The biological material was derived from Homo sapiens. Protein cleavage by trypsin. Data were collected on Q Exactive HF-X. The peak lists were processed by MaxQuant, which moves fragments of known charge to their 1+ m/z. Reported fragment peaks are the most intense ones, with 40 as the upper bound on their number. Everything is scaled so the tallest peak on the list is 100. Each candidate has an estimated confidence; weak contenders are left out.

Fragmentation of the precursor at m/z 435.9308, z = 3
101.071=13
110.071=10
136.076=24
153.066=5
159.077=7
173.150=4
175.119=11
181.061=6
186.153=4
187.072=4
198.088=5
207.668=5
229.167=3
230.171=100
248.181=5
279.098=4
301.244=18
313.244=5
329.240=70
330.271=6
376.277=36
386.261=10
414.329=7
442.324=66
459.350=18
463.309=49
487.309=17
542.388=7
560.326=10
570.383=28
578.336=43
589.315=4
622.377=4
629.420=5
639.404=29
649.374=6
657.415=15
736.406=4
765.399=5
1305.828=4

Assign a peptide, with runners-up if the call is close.
(+229.16)-VIQSADSK(+229.16)
Estimated probability: 99%

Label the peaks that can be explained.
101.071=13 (immonium Q)
110.071=10 (?)
136.076=24 (?)
153.066=5 (?)
159.077=7 (internal SA)
173.150=4 (?)
175.119=11 (?)
181.061=6 (?)
186.153=4 (?)
187.072=4 (internal AD)
198.088=5 (?)
207.668=5 (?)
229.167=3 (?)
230.171=100 (whole tag)
248.181=5 (?)
279.098=4 (?)
301.244=18 (a1)
313.244=5 (?)
329.240=70 (b1)
330.271=6 (?)
376.277=36 (y1)
386.261=10 (?)
414.329=7 (a2)
442.324=66 (b2)
459.350=18 (?)
463.309=49 (y2)
487.309=17 (?)
542.388=7 (a3)
560.326=10 (y3-H2O)
570.383=28 (b3)
578.336=43 (y3)
589.315=4 (?)
622.377=4 (?)
629.420=5 (a4)
639.404=29 (b4-H2O)
649.374=6 (y4)
657.415=15 (b4)
736.406=4 (y5)
765.399=5 (?)
1305.828=4 (?)

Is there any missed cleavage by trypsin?
No site was missed.

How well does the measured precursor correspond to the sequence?
Since the calculated m/z is 435.9308, the error works out to 0.0 ppm.